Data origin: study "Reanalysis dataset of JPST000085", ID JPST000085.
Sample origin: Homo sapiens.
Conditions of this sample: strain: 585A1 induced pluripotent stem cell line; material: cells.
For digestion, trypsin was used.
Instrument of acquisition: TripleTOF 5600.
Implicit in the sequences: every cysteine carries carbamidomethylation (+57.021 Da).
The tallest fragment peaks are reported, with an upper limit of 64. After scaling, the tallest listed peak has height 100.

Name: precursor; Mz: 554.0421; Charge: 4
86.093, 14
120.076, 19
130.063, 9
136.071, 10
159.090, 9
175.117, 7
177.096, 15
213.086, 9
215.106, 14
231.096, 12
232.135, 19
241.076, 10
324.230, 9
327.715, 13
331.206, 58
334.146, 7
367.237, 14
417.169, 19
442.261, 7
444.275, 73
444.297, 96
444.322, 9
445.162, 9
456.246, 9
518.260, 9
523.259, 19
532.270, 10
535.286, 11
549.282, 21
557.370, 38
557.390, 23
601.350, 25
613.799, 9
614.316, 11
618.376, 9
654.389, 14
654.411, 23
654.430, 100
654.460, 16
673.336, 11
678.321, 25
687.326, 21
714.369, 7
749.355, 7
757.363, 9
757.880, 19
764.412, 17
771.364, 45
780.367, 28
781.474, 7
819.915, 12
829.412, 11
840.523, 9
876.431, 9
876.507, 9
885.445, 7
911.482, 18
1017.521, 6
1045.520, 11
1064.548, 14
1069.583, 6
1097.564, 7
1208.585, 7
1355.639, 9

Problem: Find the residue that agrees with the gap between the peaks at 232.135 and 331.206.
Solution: Between the peaks lies a gap of 99.071, matching valine (V), for which the residue mass is 99.068.

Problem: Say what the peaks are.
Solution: 175.117: y_1, 232.135: y_2, 331.206: y_3, 444.297: y_4, 557.370: y_5, 654.430: y_6, 327.715: y_6++, 840.523: y_7, 829.412: b_7, 532.270: b_9++, 613.799: b_10++, 687.326: b_11++, 780.367: b_12++, 885.445: b_14++, 241.076: b_2-H2O, 445.162: b_4-H2O, 1045.520: b_9-H2O, 523.259: b_9-H2O++, 1208.585: b_10-H2O, 1355.639: b_11-H2O, 678.321: b_11-H2O++, 771.364: b_12-H2O++, 876.431: b_14-H2O++, 231.096: a_2, 601.350: int. PIRPH, 764.412: int. PIRPHY, 86.093: immonium L/I, 159.090: immonium W

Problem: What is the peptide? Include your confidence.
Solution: EEGFPIRPHYFWPLLVGR
ID confidence: 0.99

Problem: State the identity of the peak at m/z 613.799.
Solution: m/z 613.799 is labelled b_10++, which refers to the first 10 residues (EEGFPIRPHY), charge 2+.

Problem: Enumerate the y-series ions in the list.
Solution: y1, y2, y3, y4, y5, y6 and y7.

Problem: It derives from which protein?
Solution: Leucine-rich PPR motif-containing protein, mitochondrial (LRPPRC, P42704), residues 432 to 449.

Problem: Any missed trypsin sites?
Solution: None present.